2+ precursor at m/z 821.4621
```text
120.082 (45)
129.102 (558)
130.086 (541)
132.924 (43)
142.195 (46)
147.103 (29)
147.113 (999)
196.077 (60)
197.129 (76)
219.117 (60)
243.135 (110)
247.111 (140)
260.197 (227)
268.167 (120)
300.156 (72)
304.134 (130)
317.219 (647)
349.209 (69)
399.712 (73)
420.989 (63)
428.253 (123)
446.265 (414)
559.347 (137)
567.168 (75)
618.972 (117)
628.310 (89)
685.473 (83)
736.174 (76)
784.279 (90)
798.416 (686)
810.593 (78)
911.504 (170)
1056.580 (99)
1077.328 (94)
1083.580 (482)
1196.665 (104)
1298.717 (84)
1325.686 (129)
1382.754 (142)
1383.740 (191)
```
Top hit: REVENVAITALEGLK (99%)
Modified residues: none
Bonds covered: 8 of 14
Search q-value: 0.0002
Protein: Creatine kinase S-type, mitochondrial (Ckmt2, Q6P8J7)
Order not fixed by the main ion series: R1-N5, V6-A7, T9-A10
Assigned peaks:
y1-H2O 129.102
y1-NH3 130.086
y1 147.113
internal LE 243.135
y2 260.197
internal LEG 300.156
y3 317.219
b7++ 399.712
y4-H2O 428.253
y4 446.265
y5 559.347
b5 628.310
b7 798.416
b8 911.504
b10 1083.580
b11 1196.665
b12 1325.686
b13 1382.754

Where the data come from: The specimen is from Mus musculus. Conditions of this sample: material: heart mitochondria; extract: digitonin, BN-PAGE gel slices. The digesting enzyme was trypsin. Run on Q Exactive. Multiply charged fragments may be listed at their singly charged m/z, since the data were charge-deconvoluted.